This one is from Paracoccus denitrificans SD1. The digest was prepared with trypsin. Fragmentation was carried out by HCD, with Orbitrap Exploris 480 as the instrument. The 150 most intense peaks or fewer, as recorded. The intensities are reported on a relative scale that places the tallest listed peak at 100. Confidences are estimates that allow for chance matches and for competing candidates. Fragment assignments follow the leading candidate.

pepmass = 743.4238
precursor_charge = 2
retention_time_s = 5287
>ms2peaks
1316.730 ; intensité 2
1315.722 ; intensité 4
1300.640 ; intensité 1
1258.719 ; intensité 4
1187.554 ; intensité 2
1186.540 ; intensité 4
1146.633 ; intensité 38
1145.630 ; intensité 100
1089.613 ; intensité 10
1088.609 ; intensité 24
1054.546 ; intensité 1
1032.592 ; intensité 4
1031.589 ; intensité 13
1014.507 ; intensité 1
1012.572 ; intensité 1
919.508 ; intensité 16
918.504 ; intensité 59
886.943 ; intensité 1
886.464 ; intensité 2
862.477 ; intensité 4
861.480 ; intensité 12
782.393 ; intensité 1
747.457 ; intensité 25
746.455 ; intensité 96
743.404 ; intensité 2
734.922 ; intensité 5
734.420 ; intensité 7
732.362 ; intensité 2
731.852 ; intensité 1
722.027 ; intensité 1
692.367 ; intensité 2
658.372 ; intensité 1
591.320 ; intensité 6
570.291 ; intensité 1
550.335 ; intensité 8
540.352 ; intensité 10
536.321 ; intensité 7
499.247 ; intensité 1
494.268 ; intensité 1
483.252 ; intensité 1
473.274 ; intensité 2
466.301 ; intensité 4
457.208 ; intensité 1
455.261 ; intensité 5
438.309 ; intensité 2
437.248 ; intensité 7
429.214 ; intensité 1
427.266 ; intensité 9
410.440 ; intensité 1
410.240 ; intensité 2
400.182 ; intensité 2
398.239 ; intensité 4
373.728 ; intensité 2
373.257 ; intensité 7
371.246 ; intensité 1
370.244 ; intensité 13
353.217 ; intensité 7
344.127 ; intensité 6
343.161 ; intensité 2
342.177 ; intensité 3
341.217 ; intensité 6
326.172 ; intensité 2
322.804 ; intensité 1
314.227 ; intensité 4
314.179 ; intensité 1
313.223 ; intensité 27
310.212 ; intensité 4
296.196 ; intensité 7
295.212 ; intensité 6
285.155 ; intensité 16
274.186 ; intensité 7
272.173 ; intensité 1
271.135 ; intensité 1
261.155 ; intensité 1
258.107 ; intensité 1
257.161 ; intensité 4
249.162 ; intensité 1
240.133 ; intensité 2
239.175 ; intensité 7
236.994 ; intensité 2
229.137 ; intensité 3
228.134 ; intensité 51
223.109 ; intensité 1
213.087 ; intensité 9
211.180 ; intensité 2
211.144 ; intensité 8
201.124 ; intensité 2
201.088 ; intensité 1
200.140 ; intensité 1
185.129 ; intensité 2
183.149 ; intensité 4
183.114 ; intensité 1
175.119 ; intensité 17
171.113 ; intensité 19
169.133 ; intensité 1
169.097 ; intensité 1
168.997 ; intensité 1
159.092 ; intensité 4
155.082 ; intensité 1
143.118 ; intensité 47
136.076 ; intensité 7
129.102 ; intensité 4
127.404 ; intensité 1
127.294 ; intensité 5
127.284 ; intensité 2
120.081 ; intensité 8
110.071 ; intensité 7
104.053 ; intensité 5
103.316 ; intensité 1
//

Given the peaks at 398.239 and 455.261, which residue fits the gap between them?
Observed 57.022, residue mass 57.021, matched to glycine (G).

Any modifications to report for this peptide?
None.

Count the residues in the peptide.
It has 15 residues.

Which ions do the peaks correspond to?
175.119 = y1 +R, 274.186 = y2 +V, 373.257 = y3 +V, 536.321 = y4 +Y, 746.455 = y6 +PL, 861.480 = y7 +D, 918.504 = y8 +G, 1031.589 = y9 +L, 1088.609 = y10 +G, 1145.630 = y11 +G, 1258.719 = y12 +I, 658.372 = y13++ +G, 171.113 = b2 +GL, 228.134 = b3 +G, 341.217 = b4 +I, 398.239 = b5 +G, 455.261 = b6 +G, 257.161 = y2-NH3, 437.248 = b6-H2O, 550.335 = b7-H2O, 143.118 = a2, 200.140 = a3, 313.223 = a4, 370.244 = a5, 427.266 = a6, 734.420 = prec-H2O++, 183.149 = int PL-CO, 211.144 = int PL, 213.087 = int DP, 285.155 = int GIGG, 326.172 = int DPL, 343.161 = int GLGD, 473.274 = int PLYV, 136.076 = imm. Y, 229.137 = b3 isotope, 314.227 = a4 isotope, 371.246 = a5 isotope, 734.922 = prec-H2O++ isotope, 747.457 = y6 isotope, 862.477 = y7 isotope, 919.508 = y8 isotope, 1032.592 = y9 isotope, 1089.613 = y10 isotope, 1146.633 = y11 isotope

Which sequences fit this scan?
1. GLGIGGLGDPLYVVR: 0.99
Probable co-eluting peptide: MPDLPLVYLGDNAHTPYGVR, charge 3, m/z 743.38; its peaks: 344.127 = b3, 457.208 = b4, 494.268 = y4, 591.320 = y5, 692.367 = y6, 1014.507 = y9